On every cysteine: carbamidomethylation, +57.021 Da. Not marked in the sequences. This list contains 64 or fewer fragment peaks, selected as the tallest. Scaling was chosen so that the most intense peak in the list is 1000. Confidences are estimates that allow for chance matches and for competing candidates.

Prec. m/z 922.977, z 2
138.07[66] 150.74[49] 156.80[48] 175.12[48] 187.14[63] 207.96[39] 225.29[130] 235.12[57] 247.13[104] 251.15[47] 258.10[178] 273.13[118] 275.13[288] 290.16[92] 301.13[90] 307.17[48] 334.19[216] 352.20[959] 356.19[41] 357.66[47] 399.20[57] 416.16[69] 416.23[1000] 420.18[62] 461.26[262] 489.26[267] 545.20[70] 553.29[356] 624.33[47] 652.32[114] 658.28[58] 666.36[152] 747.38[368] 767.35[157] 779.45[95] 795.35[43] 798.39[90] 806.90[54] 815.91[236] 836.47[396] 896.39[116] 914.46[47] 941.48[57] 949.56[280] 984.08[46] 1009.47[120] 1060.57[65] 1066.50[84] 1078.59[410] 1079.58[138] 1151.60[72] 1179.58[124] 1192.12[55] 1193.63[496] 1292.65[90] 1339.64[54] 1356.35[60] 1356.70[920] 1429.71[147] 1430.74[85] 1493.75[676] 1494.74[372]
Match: TLHHYDEIGLLHPSGR
Match probability: 0.99
Monoisotopic mass: 1843.9329 Da
Share of listed intensity explained: 79%
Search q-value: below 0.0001
Neutral mass: 1843.939 Da
Order taken from the database: T1-L2, P13-G15
Interpreted peaks: 416.23 -> y4; 352.20 -> b3; 1356.70 -> y12; 1493.75 -> y13; 1193.63 -> y11; 1078.59 -> y10; 836.47 -> y8; 747.38 -> y13(2+); 553.29 -> y5; 275.13 -> int(HH); 949.56 -> y9; 489.26 -> b4; 461.26 -> a4; 815.91 -> y14(2+); 334.19 -> b3-H2O; 767.35 -> b6; 666.36 -> y6; 1179.58 -> b10; 1009.47 -> b8; 273.13 -> int(HY-CO); 896.39 -> b7; 652.32 -> b5; 247.13 -> int(HH-CO); 779.45 -> y7; 301.13 -> int(HY); 1066.50 -> b9; 545.20 -> int(HYDE); 187.14 -> a2; 235.12 -> int(HP); 806.90 -> y14-H2O(2+); 175.12 -> y1; 624.33 -> a5; 914.46 -> parent-NH3(2+); 251.15 -> int(LH)

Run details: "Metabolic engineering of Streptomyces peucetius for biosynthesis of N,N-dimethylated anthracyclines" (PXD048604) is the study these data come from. Organism of origin: Streptomyces peucetius subsp. caesius. The proteins had been digested by trypsin. Peptides were fragmented with HCD and the spectra were recorded on Q Exactive HF.